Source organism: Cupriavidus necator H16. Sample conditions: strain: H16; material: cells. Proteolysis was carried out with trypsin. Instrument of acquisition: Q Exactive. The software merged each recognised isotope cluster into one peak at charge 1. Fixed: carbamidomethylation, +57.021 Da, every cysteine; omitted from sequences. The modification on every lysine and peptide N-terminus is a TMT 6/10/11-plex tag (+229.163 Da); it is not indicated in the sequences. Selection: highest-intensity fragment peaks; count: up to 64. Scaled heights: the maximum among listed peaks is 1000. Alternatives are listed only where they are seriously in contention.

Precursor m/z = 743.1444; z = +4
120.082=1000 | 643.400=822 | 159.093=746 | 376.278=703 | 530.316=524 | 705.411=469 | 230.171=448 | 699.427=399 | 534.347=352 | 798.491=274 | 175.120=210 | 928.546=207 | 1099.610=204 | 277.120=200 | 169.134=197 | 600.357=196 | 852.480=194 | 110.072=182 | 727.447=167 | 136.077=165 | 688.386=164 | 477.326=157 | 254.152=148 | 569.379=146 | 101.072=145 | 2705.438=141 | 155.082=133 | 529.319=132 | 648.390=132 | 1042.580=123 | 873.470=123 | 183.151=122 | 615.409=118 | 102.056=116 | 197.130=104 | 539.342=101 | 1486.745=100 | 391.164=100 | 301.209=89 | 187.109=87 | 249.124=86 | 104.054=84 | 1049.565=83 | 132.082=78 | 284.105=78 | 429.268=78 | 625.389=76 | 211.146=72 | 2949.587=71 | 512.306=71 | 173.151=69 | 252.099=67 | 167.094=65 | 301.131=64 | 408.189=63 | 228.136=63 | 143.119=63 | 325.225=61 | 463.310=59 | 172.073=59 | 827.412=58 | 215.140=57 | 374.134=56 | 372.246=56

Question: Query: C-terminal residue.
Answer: It is lysine (K).

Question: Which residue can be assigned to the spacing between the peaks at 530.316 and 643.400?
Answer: A gap of 113.084 fits leucine or isoleucine (L/I), residue mass 113.084.

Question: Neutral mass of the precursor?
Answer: Multiplying (m/z − 1.00728) by 4 gives a neutral mass of 2968.548 Da.

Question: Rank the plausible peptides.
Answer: AAGTIVWNGPVGVFEFDQFGNGTK, probability 99%

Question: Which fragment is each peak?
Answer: {"y(1)": 376.278, "y(2)": 477.326, "y(3)": 534.347, "y(4)": 648.390, "y(5)": 705.411, "y(6)": 852.480, "b(1)": 301.209, "b(2)": 372.246, "b(3)": 429.268, "b(4)": 530.316, "b(5)": 643.400, "b(7)": 928.546, "b(9)": 1099.610, "y(5)-NH3": 688.386, "b(4)-H2O": 512.306, "b(5)-H2O": 625.389, "a(5)": 615.409, "internal-GP": 155.082, "internal-PV-CO": 169.134, "internal-NG": 172.073, "internal-PV": 197.130, "internal-TI": 215.140, "internal-FE-CO": 249.124, "internal-GPV": 254.152, "internal-FE": 277.120, "internal-WN": 301.131, "internal-FDQ": 391.164, "Imm-Q": 101.072, "Imm-E": 102.056, "Imm-F": 120.082, "Imm-W": 159.093, "cleaved tag": 230.171}